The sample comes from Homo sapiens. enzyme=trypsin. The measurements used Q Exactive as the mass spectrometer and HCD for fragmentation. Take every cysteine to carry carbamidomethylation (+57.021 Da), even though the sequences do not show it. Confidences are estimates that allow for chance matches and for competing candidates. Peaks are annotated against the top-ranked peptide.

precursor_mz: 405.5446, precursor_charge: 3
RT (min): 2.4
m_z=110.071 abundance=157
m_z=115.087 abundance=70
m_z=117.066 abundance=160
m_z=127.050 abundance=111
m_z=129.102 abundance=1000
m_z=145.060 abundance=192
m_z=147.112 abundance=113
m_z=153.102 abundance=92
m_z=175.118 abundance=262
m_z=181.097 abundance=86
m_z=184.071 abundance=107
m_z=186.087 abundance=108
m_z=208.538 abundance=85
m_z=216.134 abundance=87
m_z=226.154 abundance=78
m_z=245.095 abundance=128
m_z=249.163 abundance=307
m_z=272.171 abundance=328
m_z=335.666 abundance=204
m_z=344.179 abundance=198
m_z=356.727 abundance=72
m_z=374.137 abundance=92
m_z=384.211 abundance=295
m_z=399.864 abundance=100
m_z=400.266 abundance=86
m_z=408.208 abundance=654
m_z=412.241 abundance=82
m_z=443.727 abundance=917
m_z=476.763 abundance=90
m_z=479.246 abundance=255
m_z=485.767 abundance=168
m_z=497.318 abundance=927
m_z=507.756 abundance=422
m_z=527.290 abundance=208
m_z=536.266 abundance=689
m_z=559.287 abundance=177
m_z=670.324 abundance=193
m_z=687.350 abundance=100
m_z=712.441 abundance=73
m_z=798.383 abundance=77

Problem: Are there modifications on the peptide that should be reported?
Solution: Yes. Mods: oxidation on M2.

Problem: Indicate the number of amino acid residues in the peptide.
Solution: A total of 10 residues.

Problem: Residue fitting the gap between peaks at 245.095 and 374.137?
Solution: The gap comes to 129.042. The residue that fits is glutamate (E), residue mass 129.043.

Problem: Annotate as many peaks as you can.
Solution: y1 +R 175.118, y2 +P 272.171, y3 +K 400.266, y4 +P 497.318, y4 2+ 249.163, y6 +SK 712.441, y6 2+ 356.727, y8 2+ +EE 485.767, y9 2+ +M(+15.99) 559.287, b2 +PM(+15.99) 245.095, b3 +E 374.137, y7-H2O 2+ 412.241, y8-H2O 2+ 476.763, y9-CH4SO 2+ 527.290, b2-CH4SO 181.097, parent-CH4SO 3+ 384.211, parent-NH3 3+ 399.864

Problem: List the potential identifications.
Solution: {"PM(+15.99)EESKPKPR": "very strong, 98%"}

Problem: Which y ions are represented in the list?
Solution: y1, y2, y3, y4, y6, y8 and y9.

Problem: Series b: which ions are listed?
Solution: b2 and b3.